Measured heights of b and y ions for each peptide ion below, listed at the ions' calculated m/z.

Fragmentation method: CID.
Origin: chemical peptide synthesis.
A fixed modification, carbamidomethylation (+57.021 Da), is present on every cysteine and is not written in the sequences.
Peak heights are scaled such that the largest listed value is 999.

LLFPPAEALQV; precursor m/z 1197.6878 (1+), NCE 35
mass=359.229, height=1 y3+
mass=471.297, height=4 b4+
mass=559.309, height=3 y5+
mass=630.346, height=5 y6+
mass=639.386, height=11 b6+
mass=727.398, height=28 y7+
mass=768.429, height=80 b7+
mass=824.451, height=999 y8+
mass=839.466, height=122 b8+
mass=952.550, height=268 b9+
mass=971.520, height=268 y9+
mass=1080.609, height=239 b10+

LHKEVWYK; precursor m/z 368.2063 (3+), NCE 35
mass=147.113, height=30 y1+
mass=190.126, height=7 b3++
mass=248.631, height=26 y3++
mass=251.150, height=116 b2+
mass=254.648, height=23 b4++
mass=298.166, height=23 y4++
mass=304.182, height=84 b5++
mass=310.176, height=84 y2+
mass=379.245, height=17 b3+
mass=397.221, height=46 b6++
mass=426.734, height=134 y6++
mass=478.753, height=61 b7++
mass=495.264, height=999 y7++
mass=496.255, height=265 y3+
mass=508.288, height=31 b4+
mass=595.324, height=35 y4+
mass=607.356, height=20 b5+
mass=724.366, height=41 y5+
mass=793.436, height=8 b6+
mass=852.461, height=9 y6+

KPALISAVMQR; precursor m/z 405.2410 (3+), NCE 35
mass=149.100, height=1 b3++
mass=152.092, height=2 y2++
mass=175.119, height=46 y1+
mass=217.613, height=168 y3++
mass=226.155, height=8 b2+
mass=262.184, height=27 b5++
mass=267.147, height=352 y4++
mass=297.192, height=26 b3+
mass=302.665, height=435 y5++
mass=303.178, height=435 y2+
mass=305.700, height=67 b6++
mass=341.218, height=239 b7++
mass=346.181, height=276 y6++
mass=390.753, height=942 b8++
mass=410.276, height=70 b4+
mass=434.218, height=999 y3+
mass=456.273, height=177 b9++
mass=459.265, height=6 y8++
mass=494.784, height=14 y9++
mass=520.302, height=67 b10++
mass=523.360, height=176 b5+
mass=533.286, height=572 y4+
mass=543.310, height=23 y10++
mass=604.324, height=75 y5+
mass=610.392, height=110 b6+
mass=681.429, height=309 b7+
mass=691.356, height=46 y6+
mass=780.498, height=76 b8+
mass=911.538, height=1 b9+

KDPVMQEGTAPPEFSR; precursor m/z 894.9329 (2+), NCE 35
mass=262.151, height=2 y2+
mass=341.182, height=2 b3+
mass=409.219, height=41 y3+
mass=440.250, height=38 b4+
mass=443.210, height=13 b8++
mass=481.241, height=5 y9++
mass=529.253, height=7 b10++
mass=538.262, height=16 y4+
mass=571.291, height=68 b5+
mass=609.791, height=16 y11++
mass=626.306, height=26 b12++
mass=635.315, height=69 y5+
mass=675.311, height=50 y12++
mass=699.349, height=68 b6+
mass=724.846, height=32 y13++
mass=732.367, height=999 y6+
mass=764.361, height=128 b14++
mass=773.372, height=318 y14++
mass=803.405, height=241 y7+
mass=807.877, height=36 b15++
mass=828.392, height=134 b7+
mass=830.885, height=520 y15++
mass=904.452, height=77 y8+
mass=961.474, height=285 y9+
mass=986.461, height=44 b9+
mass=1057.498, height=379 b10+
mass=1090.516, height=210 y10+
mass=1154.551, height=25 b11+
mass=1218.575, height=204 y11+
mass=1251.604, height=9 b12+
mass=1349.615, height=214 y12+
mass=1380.646, height=37 b13+
mass=1448.684, height=15 y13+
mass=1527.715, height=18 b14+
mass=1545.737, height=112 y14+
mass=1614.747, height=21 b15+
mass=1660.764, height=29 y15+

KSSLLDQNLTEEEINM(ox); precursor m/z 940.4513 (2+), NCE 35
mass=280.096, height=178 y2+
mass=303.166, height=5 b3+
mass=393.180, height=135 y3+
mass=416.250, height=84 b4+
mass=500.277, height=5 b9++
mass=522.223, height=97 y4+
mass=529.334, height=267 b5+
mass=615.322, height=47 b11++
mass=644.361, height=276 b6+
mass=651.265, height=162 y5+
mass=744.365, height=294 b13++
mass=772.420, height=225 b7+
mass=780.308, height=180 y6+
mass=800.907, height=160 b14++
mass=857.928, height=520 b15++
mass=881.356, height=498 y7+
mass=886.463, height=173 b8+
mass=994.440, height=130 y8+
mass=999.547, height=694 b9+
mass=1100.595, height=323 b10+
mass=1108.483, height=162 y9+
mass=1229.637, height=479 b11+
mass=1236.541, height=156 y10+
mass=1351.568, height=191 y11+
mass=1358.680, height=351 b12+
mass=1464.652, height=67 y12+
mass=1487.722, height=389 b13+
mass=1577.736, height=26 y13+
mass=1600.807, height=999 b14+
mass=1664.768, height=15 y14+
mass=1714.849, height=65 b15+
mass=1751.800, height=2 y15+

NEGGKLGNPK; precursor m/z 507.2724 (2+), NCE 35
mass=147.113, height=7 y1+
mass=244.093, height=345 b2+
mass=244.166, height=345 y2+
mass=300.161, height=3 b6++
mass=301.114, height=31 b3+
mass=328.672, height=11 b7++
mass=328.708, height=11 y6++
mass=357.219, height=12 y7++
mass=358.136, height=97 b4+
mass=358.208, height=97 y3+
mass=385.693, height=503 b8++
mass=385.730, height=503 y8++
mass=415.230, height=236 y4+
mass=434.220, height=25 b9++
mass=450.251, height=314 y9++
mass=486.231, height=78 b5+
mass=528.314, height=331 y5+
mass=599.315, height=78 b6+
mass=656.336, height=98 b7+
mass=656.409, height=98 y6+
mass=713.430, height=124 y7+
mass=770.379, height=999 b8+
mass=770.452, height=999 y8+
mass=867.432, height=17 b9+
mass=899.495, height=15 y9+

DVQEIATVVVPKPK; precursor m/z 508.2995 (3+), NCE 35
mass=147.113, height=5 y1+
mass=215.103, height=480 b2+
mass=235.160, height=29 y4++
mass=244.166, height=33 y2+
mass=284.694, height=57 y5++
mass=334.229, height=26 y6++
mass=343.161, height=139 b3+
mass=372.261, height=22 y3+
mass=383.763, height=26 y7++
mass=434.287, height=85 y8++
mass=469.313, height=168 y4+
mass=472.204, height=100 b4+
mass=526.347, height=253 y10++
mass=568.382, height=94 y5+
mass=585.288, height=67 b5+
mass=590.869, height=999 y11++
mass=640.366, height=28 b12++
mass=667.450, height=106 y6+
mass=688.893, height=27 b13++
mass=704.432, height=25 y13++
mass=757.373, height=26 b7+
mass=766.519, height=11 y7+
mass=856.441, height=14 b8+
mass=867.566, height=15 y8+
mass=938.603, height=18 y9+
mass=955.509, height=21 b9+
mass=1051.687, height=5 y10+
mass=1054.578, height=2 b10+
mass=1151.631, height=1 b11+
mass=1180.730, height=1 y11+
mass=1279.726, height=1 b12+

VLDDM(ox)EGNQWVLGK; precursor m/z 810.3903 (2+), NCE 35
mass=317.218, height=999 y3+
mass=328.187, height=100 b3+
mass=416.287, height=474 y4+
mass=443.214, height=121 b4+
mass=451.248, height=3 y8++
mass=515.769, height=5 y9++
mass=589.287, height=114 y10++
mass=590.249, height=118 b5+
mass=602.366, height=645 y5+
mass=646.801, height=57 y11++
mass=719.292, height=245 b6+
mass=730.425, height=254 y6+
mass=760.856, height=346 y13++
mass=776.313, height=63 b7+
mass=844.468, height=200 y7+
mass=890.356, height=107 b8+
mass=901.489, height=920 y8+
mass=1018.415, height=248 b9+
mass=1030.532, height=512 y9+
mass=1177.567, height=299 y10+
mass=1204.494, height=360 b10+
mass=1292.594, height=205 y11+
mass=1303.562, height=642 b11+
mass=1407.621, height=453 y12+
mass=1416.646, height=609 b12+
mass=1473.668, height=82 b13+
mass=1520.705, height=4 y13+

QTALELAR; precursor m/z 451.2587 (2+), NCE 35
mass=175.119, height=103 y1+
mass=230.114, height=86 b2+
mass=244.645, height=6 y4++
mass=246.156, height=361 y2+
mass=301.151, height=67 b3+
mass=301.187, height=67 y5++
mass=359.240, height=810 y3+
mass=387.229, height=9 y7++
mass=414.235, height=25 b4+
mass=488.283, height=999 y4+
mass=543.277, height=16 b5+
mass=601.367, height=190 y5+
mass=656.361, height=8 b6+
mass=672.404, height=241 y6+
mass=727.398, height=10 b7+
mass=773.452, height=17 y7+

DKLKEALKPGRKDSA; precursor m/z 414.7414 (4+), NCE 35
mass=177.087, height=26 y2+
mass=211.782, height=4 y6+++
mass=243.158, height=12 b4++
mass=244.129, height=52 b2+
mass=244.133, height=52 y7+++
mass=266.829, height=3 b7+++
mass=286.831, height=8 y8+++
mass=288.659, height=2 y5++
mass=292.114, height=3 y3+
mass=307.679, height=43 b5++
mass=309.527, height=1 b8+++
mass=317.169, height=1 y6++
mass=324.526, height=41 y9+++
mass=343.198, height=29 b6++
mass=348.205, height=473 y10+++
mass=357.213, height=118 b3+
mass=365.696, height=308 y7++
mass=391.219, height=83 y11+++
mass=399.740, height=33 b7++
mass=412.919, height=1 b11+++
mass=420.209, height=2 y4+
mass=429.743, height=113 y8++
mass=433.917, height=173 y12+++
mass=455.617, height=53 b12+++
mass=463.787, height=54 b8++
mass=471.612, height=999 y13+++
mass=485.308, height=66 b4+
mass=486.285, height=145 y9++
mass=493.960, height=154 b13+++
mass=514.310, height=38 y14+++
mass=521.804, height=245 y10++
mass=522.970, height=317 b14+++
mass=576.310, height=6 y5+
mass=586.325, height=245 y11++
mass=614.351, height=33 b5+
mass=618.875, height=20 b11++
mass=633.331, height=10 y6+
mass=650.373, height=55 y12++
mass=682.922, height=3 b12++
mass=685.388, height=9 b6+
mass=706.915, height=11 y13++
mass=730.384, height=107 y7+
mass=740.436, height=1 b13++
mass=798.472, height=23 b7+
mass=858.479, height=3 y8+
mass=926.567, height=4 b8+
mass=971.563, height=1 y9+
mass=1042.600, height=1 y10+

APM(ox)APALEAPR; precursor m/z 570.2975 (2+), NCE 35
mass=169.097, height=18 b2+
mass=175.119, height=23 y1+
mass=272.172, height=49 y2+
mass=293.171, height=8 y5++
mass=316.133, height=108 b3+
mass=328.690, height=3 y6++
mass=343.209, height=152 y3+
mass=377.216, height=74 y7++
mass=387.170, height=272 b4+
mass=472.251, height=109 y4+
mass=484.222, height=56 b5+
mass=486.253, height=145 y9++
mass=534.779, height=800 y10++
mass=555.260, height=168 b6+
mass=585.336, height=77 y5+
mass=656.373, height=62 y6+
mass=668.344, height=66 b7+
mass=753.425, height=999 y7+
mass=797.386, height=102 b8+
mass=824.462, height=335 y8+
mass=868.423, height=64 b9+
mass=965.476, height=10 b10+
mass=971.498, height=128 y9+

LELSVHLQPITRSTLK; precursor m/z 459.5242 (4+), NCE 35
mass=147.113, height=2 y1+
mass=181.126, height=1 y3++
mass=202.131, height=1 y5+++
mass=235.813, height=1 y6+++
mass=243.134, height=75 b2+
mass=260.197, height=1 y2+
mass=340.192, height=2 b6++
mass=356.218, height=5 b3+
mass=386.240, height=1 y10+++
mass=396.734, height=1 b7++
mass=431.926, height=15 y11+++
mass=443.250, height=1 b4+
mass=458.285, height=1 y8++
mass=464.949, height=13 y12+++
mass=493.960, height=96 y13+++
mass=522.314, height=6 y9++
mass=525.967, height=51 b14+++
mass=531.654, height=999 y14+++
mass=542.318, height=1 b5+
mass=563.661, height=7 b15+++
mass=574.668, height=182 y15+++
mass=578.856, height=16 y10++
mass=604.378, height=1 y5+
mass=647.385, height=21 y11++
mass=679.377, height=2 b6+
mass=694.406, height=1 b12++
mass=696.920, height=6 y12++
mass=705.425, height=2 y6+
mass=740.436, height=12 y13++
mass=788.446, height=5 b14++
mass=792.461, height=1 b7+
mass=818.509, height=1 y7+
mass=861.499, height=1 y15++
mass=915.562, height=2 y8+
mass=920.520, height=1 b8+
mass=1017.573, height=1 b9+
mass=1043.621, height=1 y9+
mass=1156.705, height=1 y10+

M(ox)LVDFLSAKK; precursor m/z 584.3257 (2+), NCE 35
mass=261.127, height=304 b2+
mass=273.684, height=1 y5++
mass=275.208, height=36 y2+
mass=346.245, height=47 y3+
mass=347.218, height=12 y6++
mass=360.195, height=386 b3+
mass=433.277, height=196 y4+
mass=454.266, height=102 y8++
mass=475.222, height=289 b4+
mass=510.808, height=32 y9++
mass=511.273, height=32 b9++
mass=546.361, height=139 y5+
mass=622.291, height=38 b5+
mass=693.429, height=615 y6+
mass=735.375, height=60 b6+
mass=808.456, height=999 y7+
mass=822.407, height=28 b7+
mass=893.444, height=52 b8+
mass=907.525, height=946 y8+
mass=1020.609, height=63 y9+
mass=1021.539, height=76 b9+